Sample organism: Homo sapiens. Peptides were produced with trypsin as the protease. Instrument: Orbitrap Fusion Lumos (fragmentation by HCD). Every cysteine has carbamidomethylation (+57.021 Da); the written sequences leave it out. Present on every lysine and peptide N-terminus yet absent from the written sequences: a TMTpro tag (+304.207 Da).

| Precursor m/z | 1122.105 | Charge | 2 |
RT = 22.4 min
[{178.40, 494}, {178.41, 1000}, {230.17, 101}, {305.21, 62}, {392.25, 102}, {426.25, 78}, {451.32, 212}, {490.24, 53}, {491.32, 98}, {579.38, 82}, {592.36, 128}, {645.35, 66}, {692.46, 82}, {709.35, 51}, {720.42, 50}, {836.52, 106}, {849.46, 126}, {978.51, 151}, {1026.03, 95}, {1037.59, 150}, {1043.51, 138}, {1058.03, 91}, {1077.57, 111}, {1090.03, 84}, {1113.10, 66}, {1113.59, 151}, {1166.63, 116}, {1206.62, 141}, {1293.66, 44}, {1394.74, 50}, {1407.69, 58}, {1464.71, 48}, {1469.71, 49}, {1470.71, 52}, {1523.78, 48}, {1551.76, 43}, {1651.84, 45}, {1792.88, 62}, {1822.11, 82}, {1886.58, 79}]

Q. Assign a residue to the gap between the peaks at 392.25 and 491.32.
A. For a gap of 99.07, the match is valine (V), with residue mass 99.07.

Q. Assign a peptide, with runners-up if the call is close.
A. SVTGAEEVESNGSLQK (0.99)

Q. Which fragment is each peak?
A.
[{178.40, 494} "?", {178.41, 1000} "?", {230.17, 101} "?", {305.21, 62} "tag ion", {392.25, 102} "b1", {426.25, 78} "?", {451.32, 212} "y1", {490.24, 53} "?", {491.32, 98} "b2", {579.38, 82} "y2", {592.36, 128} "b3", {645.35, 66} "?", {692.46, 82} "y3", {709.35, 51} "?", {720.42, 50} "b5", {836.52, 106} "y5", {849.46, 126} "b6", {978.51, 151} "b7", {1026.03, 95} "?", {1037.59, 150} "y7", {1043.51, 138} "?", {1058.03, 91} "?", {1077.57, 111} "b8", {1090.03, 84} "?", {1113.10, 66} "parent-H2O++", {1113.59, 151} "parent-NH3++", {1166.63, 116} "y8", {1206.62, 141} "b9", {1293.66, 44} "b10", {1394.74, 50} "y10", {1407.69, 58} "b11", {1464.71, 48} "b12", {1469.71, 49} "?", {1470.71, 52} "?", {1523.78, 48} "y11", {1551.76, 43} "b13", {1651.84, 45} "y13", {1792.88, 62} "b15", {1822.11, 82} "?", {1886.58, 79} "?"]

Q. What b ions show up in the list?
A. b1, b2, b3, b5, b6, b7, b8, b9, b10, b11, b12, b13 and b15.

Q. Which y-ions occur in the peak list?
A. y1, y2, y3, y5, y7, y8, y10, y11 and y13.

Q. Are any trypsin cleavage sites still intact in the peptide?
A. None were missed.

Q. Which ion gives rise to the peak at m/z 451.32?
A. Assignment for m/z 451.32: y1, i.e. the last residue (K), charge 1+.